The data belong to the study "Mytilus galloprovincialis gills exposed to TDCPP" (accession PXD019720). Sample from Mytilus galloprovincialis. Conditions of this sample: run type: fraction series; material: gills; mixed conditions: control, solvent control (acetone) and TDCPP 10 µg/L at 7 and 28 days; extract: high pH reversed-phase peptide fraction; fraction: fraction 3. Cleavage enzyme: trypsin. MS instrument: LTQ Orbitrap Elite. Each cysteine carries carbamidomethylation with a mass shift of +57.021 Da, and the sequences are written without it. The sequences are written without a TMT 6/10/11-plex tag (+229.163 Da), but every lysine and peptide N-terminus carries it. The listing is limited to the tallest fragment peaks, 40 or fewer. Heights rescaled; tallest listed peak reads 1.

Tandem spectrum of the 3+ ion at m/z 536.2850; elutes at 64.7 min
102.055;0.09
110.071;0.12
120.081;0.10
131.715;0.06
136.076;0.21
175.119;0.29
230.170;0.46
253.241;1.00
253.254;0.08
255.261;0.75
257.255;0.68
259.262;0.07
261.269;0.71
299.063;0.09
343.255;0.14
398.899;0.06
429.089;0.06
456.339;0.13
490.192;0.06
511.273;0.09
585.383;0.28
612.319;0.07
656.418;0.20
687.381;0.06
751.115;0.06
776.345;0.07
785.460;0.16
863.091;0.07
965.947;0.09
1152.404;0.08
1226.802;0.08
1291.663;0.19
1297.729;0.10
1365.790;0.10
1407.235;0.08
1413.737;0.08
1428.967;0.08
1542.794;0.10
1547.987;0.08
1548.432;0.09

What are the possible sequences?
1) LLEAEETNM[+15.9949]RR	99%

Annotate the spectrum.
175.12 y_1, 343.26 b_1, 456.34 b_2, 585.38 b_3, 656.42 b_4, 785.46 b_5, 102.06 Imm-E, 230.17 whole tag

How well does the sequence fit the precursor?
Theory gives m/z 536.2855; the error is then -1.0 ppm.

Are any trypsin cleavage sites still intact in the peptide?
1 left uncut: after R10.